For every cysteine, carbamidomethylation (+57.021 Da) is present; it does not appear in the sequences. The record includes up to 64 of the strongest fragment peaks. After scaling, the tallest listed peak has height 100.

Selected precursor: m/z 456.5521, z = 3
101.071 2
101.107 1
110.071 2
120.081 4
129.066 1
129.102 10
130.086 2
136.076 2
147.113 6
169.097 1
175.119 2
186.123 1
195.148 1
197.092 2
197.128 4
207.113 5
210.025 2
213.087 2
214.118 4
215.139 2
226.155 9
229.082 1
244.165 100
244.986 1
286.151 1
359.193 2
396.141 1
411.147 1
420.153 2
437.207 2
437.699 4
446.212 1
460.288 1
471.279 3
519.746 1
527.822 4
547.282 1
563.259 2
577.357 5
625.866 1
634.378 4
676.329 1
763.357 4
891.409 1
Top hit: ELSFQSEEDRK (99%)
Elemental formula: C57H90N16O23 | Monoisotopic mass: 1366.6365 Da | Mass error: -1.5 ppm | Stretches of unproven order: E1-L2, E8-R10
Matched peaks:
ion	m/z
Q immonium	101.071
K immonium	101.107
F immonium	120.081
y1-H2O	129.102
y1-NH3	130.086
y1	147.113
a2	215.139
y7-H2O 2+	437.207
y7-NH3 2+	437.699
y7 2+	446.212
y8 2+	519.746
y4	547.282
y9 2+	563.259
y5	676.329
y6	763.357
y7	891.409

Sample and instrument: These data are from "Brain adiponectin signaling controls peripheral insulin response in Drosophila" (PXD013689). In terms of species, the sample is from Drosophila melanogaster. Conditions of this sample: material: whole larvae lysate; extract: anti-Myc immunoprecipitation. The digestion used trypsin. What were the spectra measured on? Q Exactive.